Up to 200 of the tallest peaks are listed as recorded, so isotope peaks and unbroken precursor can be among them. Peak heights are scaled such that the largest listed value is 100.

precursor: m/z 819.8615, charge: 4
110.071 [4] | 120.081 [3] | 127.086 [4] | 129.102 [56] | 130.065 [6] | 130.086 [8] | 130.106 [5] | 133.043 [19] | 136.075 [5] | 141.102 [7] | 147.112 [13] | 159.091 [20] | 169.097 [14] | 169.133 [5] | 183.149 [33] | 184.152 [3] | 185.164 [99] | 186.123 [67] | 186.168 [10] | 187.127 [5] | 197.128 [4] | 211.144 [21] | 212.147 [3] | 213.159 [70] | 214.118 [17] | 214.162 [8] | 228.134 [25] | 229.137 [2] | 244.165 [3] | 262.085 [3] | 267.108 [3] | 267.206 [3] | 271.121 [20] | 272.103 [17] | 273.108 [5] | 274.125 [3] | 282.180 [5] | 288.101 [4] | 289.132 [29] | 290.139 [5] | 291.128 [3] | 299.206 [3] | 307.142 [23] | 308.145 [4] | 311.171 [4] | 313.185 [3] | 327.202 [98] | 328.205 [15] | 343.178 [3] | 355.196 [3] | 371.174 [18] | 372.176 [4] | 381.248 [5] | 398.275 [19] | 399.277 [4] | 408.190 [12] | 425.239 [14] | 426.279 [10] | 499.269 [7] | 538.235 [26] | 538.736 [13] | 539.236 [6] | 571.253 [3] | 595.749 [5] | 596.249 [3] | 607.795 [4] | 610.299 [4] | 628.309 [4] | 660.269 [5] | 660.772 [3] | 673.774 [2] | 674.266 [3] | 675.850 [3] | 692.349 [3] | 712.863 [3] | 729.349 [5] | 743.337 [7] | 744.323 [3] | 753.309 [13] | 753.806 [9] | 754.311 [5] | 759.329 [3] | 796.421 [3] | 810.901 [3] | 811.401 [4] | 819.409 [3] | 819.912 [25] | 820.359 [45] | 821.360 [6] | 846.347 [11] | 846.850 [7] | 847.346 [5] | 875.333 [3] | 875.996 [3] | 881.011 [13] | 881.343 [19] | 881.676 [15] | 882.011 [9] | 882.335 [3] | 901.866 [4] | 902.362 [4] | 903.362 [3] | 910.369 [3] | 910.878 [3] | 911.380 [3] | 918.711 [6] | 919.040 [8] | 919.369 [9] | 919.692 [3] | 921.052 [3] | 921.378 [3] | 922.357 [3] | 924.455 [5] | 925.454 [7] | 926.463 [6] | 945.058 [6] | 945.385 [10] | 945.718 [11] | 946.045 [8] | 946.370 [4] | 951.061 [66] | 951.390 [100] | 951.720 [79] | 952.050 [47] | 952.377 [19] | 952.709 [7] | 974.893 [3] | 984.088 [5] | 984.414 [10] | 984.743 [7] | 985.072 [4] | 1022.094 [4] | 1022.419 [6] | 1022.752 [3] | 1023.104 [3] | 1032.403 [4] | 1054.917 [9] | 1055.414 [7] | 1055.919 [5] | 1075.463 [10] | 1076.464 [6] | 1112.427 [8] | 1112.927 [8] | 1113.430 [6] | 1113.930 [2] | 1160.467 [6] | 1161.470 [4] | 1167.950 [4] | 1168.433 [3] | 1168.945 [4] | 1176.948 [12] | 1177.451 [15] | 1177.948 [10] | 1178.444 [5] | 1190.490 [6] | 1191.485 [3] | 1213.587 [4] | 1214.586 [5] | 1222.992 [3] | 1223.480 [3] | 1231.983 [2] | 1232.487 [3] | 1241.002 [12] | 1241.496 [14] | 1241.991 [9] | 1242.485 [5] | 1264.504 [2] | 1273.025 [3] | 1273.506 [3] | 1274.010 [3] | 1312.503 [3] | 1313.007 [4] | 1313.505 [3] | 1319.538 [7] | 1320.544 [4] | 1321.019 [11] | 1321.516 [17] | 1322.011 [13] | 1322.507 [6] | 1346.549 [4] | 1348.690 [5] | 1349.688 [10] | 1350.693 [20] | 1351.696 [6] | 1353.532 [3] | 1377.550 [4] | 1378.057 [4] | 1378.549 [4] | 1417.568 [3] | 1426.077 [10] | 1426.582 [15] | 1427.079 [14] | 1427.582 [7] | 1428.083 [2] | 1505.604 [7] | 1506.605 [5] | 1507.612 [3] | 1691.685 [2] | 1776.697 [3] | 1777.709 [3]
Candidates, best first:
* VLNVPLC[Carbamidomethyl]KEDC[Carbamidomethyl]EQWWEDC[Carbamidomethyl]RTSYTC[Carbamidomethyl]K - high
PTMs: carbamidomethylation on C7, carbamidomethylation on C11, carbamidomethylation on C18 and carbamidomethylation on C24; Formula: C139H210N38O46S4; Mass error: +0.8 ppm; Intensity explained: 75%; Bond coverage: 21 of 24; Taxon: Homo sapiens; Neutral mass: 3275.417 Da; Order not shown by the fragments: V1-L2, C18-R19, T20-S21
Explained peaks:
y1-H2O: 129.10
y1-NH3: 130.09
y1-H2O M+1: 130.11
imm(C(cam)): 133.04
imm(Y): 136.08
y1: 147.11
imm(W): 159.09
VP-CO internal: 169.13
PL-CO internal: 183.15
PL-CO internal M+1: 184.15
a2: 185.16
NV-CO internal: 186.12
a2 M+1: 186.17
NV-CO internal M+1: 187.13
VP internal: 197.13
PL internal: 211.14
PL internal M+1: 212.15
b2: 213.16
NV internal: 214.12
b2 M+1: 214.16
LN internal: 228.13
LN internal M+1: 229.14
TC[Carbamidomethyl] internal: 262.09
y2-H2O: 289.13
y2-H2O M+1: 290.14
a3: 299.21
y2: 307.14
y2 M+1: 308.15
NVP internal: 311.17
b3: 327.20
b3 M+1: 328.21
PLC[Carbamidomethyl] internal: 371.17
PLC[Carbamidomethyl] internal M+1: 372.18
y3: 408.19
PLC[Carbamidomethyl]K internal: 499.27
y8++: 538.24
y8++ M+1: 538.74
y8++ M+2: 539.24
y4: 571.25
y9++: 595.75
y9++ M+1: 596.25
PLC[Carbamidomethyl]KE internal: 628.31
y10++: 660.27
y10++ M+1: 660.77
PLC[Carbamidomethyl]KED internal: 743.34
y11++: 753.31
y11++ M+1: 753.81
y11++ M+2: 754.31
y6: 759.33
y12++: 846.35
y12++ M+1: 846.85
y12++ M+2: 847.35
y19+++: 881.01
y19+++ M+1: 881.34
y19+++ M+2: 881.68
y19+++ M+3: 882.01
y13-NH3++: 901.87
y13-NH3++ M+1: 902.36
y13++: 910.37
y13++ M+1: 910.88
y13++ M+2: 911.38
y20+++: 918.71
y20+++ M+1: 919.04
y20+++ M+2: 919.37
y21+++: 951.06
y21+++ M+1: 951.39
y21+++ M+2: 951.72
y21+++ M+3: 952.05
y14++: 974.89
y23+++: 1022.09
y15++: 1054.92
y15++ M+1: 1055.41
y15++ M+2: 1055.92
y8: 1075.46
y8 M+1: 1076.46
y16++: 1112.43
y16++ M+1: 1112.93
y16++ M+2: 1113.43
y16++ M+3: 1113.93
y17-H2O++: 1167.95
y17-NH3++: 1168.43
y17++: 1176.95
y17++ M+1: 1177.45
y17++ M+2: 1177.95
y17++ M+3: 1178.44
y9: 1190.49
y9 M+1: 1191.49
y18-H2O++: 1231.98
y18-H2O++ M+1: 1232.49
y18++: 1241.00
y18++ M+1: 1241.50
y18++ M+2: 1241.99
y18++ M+3: 1242.49
y19-NH3++: 1312.50
y19-NH3++ M+1: 1313.01
y19-NH3++ M+2: 1313.51
y10: 1319.54
y10 M+1: 1320.54
y19++: 1321.02
y19++ M+1: 1321.52
y19++ M+2: 1322.01
y19++ M+3: 1322.51
y20++: 1377.55
y20++ M+1: 1378.06
y20++ M+2: 1378.55
y21-NH3++: 1417.57
y21++: 1426.08
y21++ M+1: 1426.58
y21++ M+2: 1427.08
y21++ M+3: 1427.58
y11: 1505.60
y11 M+1: 1506.61
y11 M+2: 1507.61
y12: 1691.69

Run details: The sample analysed here came from Homo sapiens. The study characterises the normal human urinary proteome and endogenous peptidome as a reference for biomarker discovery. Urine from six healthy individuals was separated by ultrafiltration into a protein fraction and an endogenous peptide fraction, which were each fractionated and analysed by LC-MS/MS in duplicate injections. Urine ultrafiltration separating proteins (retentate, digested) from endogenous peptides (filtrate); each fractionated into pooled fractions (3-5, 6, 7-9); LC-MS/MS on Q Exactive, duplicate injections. Experimental condition: material: urine; clinical group: healthy; extract: protein fraction (ultrafiltration retentate, digested); fraction: fraction 7-9; method: LC-MS/MS, Q Exactive. Which fragmentation method? HCD.